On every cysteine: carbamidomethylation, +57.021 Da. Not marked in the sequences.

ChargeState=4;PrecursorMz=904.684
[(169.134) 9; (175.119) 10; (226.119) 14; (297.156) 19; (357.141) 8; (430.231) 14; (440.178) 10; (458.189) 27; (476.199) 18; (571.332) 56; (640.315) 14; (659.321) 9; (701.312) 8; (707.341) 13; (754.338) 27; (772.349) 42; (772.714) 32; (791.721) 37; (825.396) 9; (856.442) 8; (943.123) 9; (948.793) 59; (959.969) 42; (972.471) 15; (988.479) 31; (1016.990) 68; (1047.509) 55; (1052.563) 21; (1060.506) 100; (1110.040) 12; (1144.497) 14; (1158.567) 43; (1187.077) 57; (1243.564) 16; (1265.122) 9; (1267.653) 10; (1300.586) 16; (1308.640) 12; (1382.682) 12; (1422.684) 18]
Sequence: TGSETPQAPMSGVGPVSGGPGGFGR[+14.0157]GSQGGNFDGPNKR
Probability correct: 0.30
Alternatives: none found
Fragment matches: 175.119 y1; 571.332 y5; 959.969 y19^2+; 640.315 y19^3+; 988.479 y20^2+; 659.321 y20^3+; 1016.990 y21^2+; 1060.506 y22^2+; 707.341 y22^3+; 1110.040 y23^2+; 1158.567 y24^2+; 772.714 y24^3+; 1187.077 y25^2+; 791.721 y25^3+; 1265.122 y27^2+; 1308.640 y28^2+; 1422.684 y30^2+; 948.793 y30^3+; 972.471 y31^3+; 1047.509 y33^3+; 476.199 b5; 701.312 b7; 772.349 b8; 1144.497 b12; 1243.564 b13; 1300.586 b14; 357.141 b4-H2O; 458.189 b5-H2O; 754.338 b8-H2O; 226.119 internal PQ; 297.156 internal PQA

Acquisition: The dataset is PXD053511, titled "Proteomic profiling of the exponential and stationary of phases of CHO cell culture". The analysed material came from Cricetulus griseus. Digest: trypsin. The spectra come from Orbitrap Eclipse, and fragmentation was by HCD.